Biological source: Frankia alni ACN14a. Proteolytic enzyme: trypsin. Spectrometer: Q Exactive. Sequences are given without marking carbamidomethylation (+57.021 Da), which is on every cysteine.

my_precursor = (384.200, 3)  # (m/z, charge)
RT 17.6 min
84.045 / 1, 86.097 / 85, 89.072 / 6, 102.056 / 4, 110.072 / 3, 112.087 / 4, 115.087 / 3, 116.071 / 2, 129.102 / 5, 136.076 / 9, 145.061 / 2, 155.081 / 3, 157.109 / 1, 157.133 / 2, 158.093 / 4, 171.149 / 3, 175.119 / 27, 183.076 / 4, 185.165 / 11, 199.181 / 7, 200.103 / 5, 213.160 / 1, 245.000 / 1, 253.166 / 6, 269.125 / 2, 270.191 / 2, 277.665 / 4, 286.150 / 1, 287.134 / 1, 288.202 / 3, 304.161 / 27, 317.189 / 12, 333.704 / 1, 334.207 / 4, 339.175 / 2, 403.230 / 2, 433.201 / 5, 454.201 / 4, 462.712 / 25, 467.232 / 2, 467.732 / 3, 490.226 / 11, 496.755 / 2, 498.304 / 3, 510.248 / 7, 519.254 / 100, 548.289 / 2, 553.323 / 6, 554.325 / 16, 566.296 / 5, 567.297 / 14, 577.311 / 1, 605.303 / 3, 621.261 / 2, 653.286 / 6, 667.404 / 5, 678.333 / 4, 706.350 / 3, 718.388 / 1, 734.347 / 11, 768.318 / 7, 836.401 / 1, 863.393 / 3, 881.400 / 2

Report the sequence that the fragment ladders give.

With a charge of 3+, the precursor at m/z 384.200 amounts to 1149.578 Da as a neutral molecule.

y fragments, read from the C-terminus, starting with one water and one proton (19.018):
y1 175.119: +156.101 = R
y2 304.161: +129.042 = E
y3 433.201: +129.040 = E
y4 490.226: +57.025 = G
y5 653.286: +163.060 = Y
y6 768.318: +115.032 = D
The last y ion falls 382.27 short of MH+, which corresponds to an open gap

b series, reading in from the N-terminus, initial value a proton (1.007):
b ion 498.304: +497.297 = an open gap
b ion 718.388: +220.084 = a gap consistent with G + Y
Remainder from the last b ion to MH+ minus water: 414.19 = an open gap

Combined: {382.27}DYGEER. These steps give only the mass of each gap.

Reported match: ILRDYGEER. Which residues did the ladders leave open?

ILR weighs 382.269, for the gap of 382.27.
The peptide's calculated mass is 1149.578 Da.

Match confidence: firm
Labelled peaks: {"immonium E-H2O": 84.045, "immonium L/I": 86.097, "immonium E": 102.056, "immonium R-NH3": 112.087, "immonium Y": 136.076, "y1-H2O+": 157.109, "y1-NH3+": 158.093, "y1+": 175.119, "a2+": 199.181, "internal LR": 270.191, "y2-H2O+": 286.150, "y2-NH3+": 287.134, "y2+": 304.161, "y3+": 433.201, "y7-NH3++": 454.201, "y7++": 462.712, "y4+": 490.226, "b4+": 498.304, "y8-H2O++": 510.248, "y8++": 519.254, "y5+": 653.286, "b6+": 718.388, "y6+": 768.318}